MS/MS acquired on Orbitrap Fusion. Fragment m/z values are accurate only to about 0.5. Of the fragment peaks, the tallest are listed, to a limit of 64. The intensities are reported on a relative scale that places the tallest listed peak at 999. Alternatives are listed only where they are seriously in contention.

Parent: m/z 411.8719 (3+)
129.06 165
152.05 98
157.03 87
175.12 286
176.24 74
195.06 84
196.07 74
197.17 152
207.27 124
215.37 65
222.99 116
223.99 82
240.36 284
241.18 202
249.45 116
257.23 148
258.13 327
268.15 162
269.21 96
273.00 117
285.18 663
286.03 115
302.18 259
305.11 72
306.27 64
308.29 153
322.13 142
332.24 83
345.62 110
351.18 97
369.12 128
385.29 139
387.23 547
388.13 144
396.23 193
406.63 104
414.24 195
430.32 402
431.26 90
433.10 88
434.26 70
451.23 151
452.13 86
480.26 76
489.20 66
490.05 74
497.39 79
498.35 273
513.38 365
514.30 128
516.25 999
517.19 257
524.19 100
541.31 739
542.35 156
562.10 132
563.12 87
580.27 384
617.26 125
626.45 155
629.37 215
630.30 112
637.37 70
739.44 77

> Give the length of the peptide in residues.
It contains 9 residues.

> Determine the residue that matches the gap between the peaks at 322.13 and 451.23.
That is a gap of 129.10, so it matches glutamate (E) (residue mass 129.04).

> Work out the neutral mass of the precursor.
The calculation (m/z − 1.00728) × 3 returns 1232.594 Da.

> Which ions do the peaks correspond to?
175.12 y1+; 322.13 y2+; 451.23 y3+; 580.27 y4+; 285.18 b2+; 207.27 b3++; 541.31 b4+; 305.11 y2-NH3+; 268.15 b2-NH3+; 396.23 b3-NH3+; 637.37 b5-NH3+; 257.23 a2+; 385.29 a3+; 542.35 b4+ 13C

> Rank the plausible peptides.
RQQQLEEM[Oxidation]R
Confidence in the match: 0.99
Could also be: none found

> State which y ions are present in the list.
y1, y2, y3 and y4.

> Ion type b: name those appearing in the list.
b2, b3 and b4.

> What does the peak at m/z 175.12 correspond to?
Peak at m/z 175.12, assigned y1+: the last residue (R), charge 1+.